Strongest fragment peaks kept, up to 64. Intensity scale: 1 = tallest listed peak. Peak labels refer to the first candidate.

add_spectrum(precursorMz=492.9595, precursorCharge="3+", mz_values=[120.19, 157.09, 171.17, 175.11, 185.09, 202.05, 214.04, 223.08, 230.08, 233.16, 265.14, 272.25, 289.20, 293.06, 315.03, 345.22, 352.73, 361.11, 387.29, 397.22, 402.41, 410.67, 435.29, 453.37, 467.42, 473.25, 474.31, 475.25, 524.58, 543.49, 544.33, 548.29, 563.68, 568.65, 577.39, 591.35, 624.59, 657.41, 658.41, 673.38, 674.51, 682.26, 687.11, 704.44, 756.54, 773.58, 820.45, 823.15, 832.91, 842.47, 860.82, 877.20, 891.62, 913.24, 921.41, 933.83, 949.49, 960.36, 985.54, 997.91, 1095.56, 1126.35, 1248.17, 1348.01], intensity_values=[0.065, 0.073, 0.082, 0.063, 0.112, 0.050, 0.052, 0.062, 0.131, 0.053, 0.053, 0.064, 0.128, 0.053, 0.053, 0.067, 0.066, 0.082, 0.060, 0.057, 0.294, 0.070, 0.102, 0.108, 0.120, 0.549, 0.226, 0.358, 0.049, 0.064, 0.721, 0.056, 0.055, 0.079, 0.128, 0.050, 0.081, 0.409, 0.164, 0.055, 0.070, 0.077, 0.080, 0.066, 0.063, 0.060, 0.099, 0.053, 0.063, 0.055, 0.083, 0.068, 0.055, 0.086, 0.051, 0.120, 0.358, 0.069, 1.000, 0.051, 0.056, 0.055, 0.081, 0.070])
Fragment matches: y1-H2O = 157.09; y1 = 175.11; a2 = 202.05; b2 = 230.08; y2 = 289.20; b6++ = 361.11; b7++ = 410.67; y8++ = 435.29; b8++ = 467.42; y4 = 473.25; y4 M+1 = 474.31; y5 = 544.33; b5-NH3 = 591.35; y11++ = 624.59; y6 = 657.41; y6 M+1 = 658.41; y7 = 756.54; b7 = 820.45
Putative peptide: NDIHKLVLAALNR (confidence 99%)
PTMs: none
Precursor error: -0.4 ppm
Backbone bonds with an ion: 8 of 12
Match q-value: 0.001
From protein: Leucine-rich repeat serine/threonine-protein kinase 2 (LRRK2, Q5S007)
Residues: 540-552
Measured neutral mass: 1475.857 Da
Residues whose order the peaks leave open: N1-D2, I3-K5, A10-L11

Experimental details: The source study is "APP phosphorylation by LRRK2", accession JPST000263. The sample originates from Homo sapiens. Experimental condition: material: recombinant APP751 protein, in vitro kinase reaction; treatment: LRRK2 wild-type full-length kinase assay; extract: in-gel digest (SDS-PAGE). Peptides were generated by digestion with trypsin. The experiment used Orbitrap Fusion as its mass spectrometer. MS2 resolution: low (0.5 m/z tolerance).